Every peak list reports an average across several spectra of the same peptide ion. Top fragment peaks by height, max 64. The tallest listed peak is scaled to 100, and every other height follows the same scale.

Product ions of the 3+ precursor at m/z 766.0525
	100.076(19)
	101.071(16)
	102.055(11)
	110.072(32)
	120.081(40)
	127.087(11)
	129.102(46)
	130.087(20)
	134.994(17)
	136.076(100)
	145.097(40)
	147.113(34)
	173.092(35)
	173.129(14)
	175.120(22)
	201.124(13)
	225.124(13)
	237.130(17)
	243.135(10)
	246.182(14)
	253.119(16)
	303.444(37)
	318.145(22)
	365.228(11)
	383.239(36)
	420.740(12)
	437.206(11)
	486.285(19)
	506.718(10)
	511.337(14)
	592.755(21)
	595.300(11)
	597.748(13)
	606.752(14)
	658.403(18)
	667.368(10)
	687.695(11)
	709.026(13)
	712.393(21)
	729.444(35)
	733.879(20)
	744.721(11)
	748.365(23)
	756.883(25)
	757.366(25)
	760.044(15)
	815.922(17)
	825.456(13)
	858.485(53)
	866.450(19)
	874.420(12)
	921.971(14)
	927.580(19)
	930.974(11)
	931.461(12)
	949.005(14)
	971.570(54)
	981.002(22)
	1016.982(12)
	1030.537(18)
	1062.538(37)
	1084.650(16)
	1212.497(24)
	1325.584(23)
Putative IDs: {"ATYTQTHM(+15.99)DFIIEAFKHVK": "99%"}
Calculated monoisotopic mass: 2295.1358 Da
Share of listed intensity explained: 69%
Backbone bonds with an ion: 14 of 18
Taxon: Escherichia coli
Order not shown by the fragments: A1-T2, H7-F10
Peaks accounted for: immonium Y (136.08), y8 (971.57), y7 (858.49), y1-H2O (129.10), immonium F (120.08), a2 (145.10), y17++ (1062.54), y3 (383.24), y6 (729.44), b2 (173.09), y1 (147.11), immonium H (110.07), b10 (1212.50), b11 (1325.58), y16++ (981.00), b3-H2O (318.15), y1-NH3 (130.09), y14++ (866.45), y8++ (486.29), y17-CH4SO++ (1030.54), y5 (658.40), y13++ (815.92), immonium Q (101.07), y9 (1084.65), precursor-H2O+++ (760.04), y15-NH3++ (921.97), y16-CH4SO++ (949.01), b10++ (606.75), y4 (511.34), y2 (246.18), int IE-H2O (225.12), b10-H2O++ (597.75), b17-H2O++ (1016.98), y7-H2O++ (420.74), precursor-CH4SO+++ (744.72), b4 (437.21), immonium E (102.06), y6++ (365.23), int IE (243.14)

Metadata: Origin (species): Escherichia coli. Fragment ions were generated by HCD.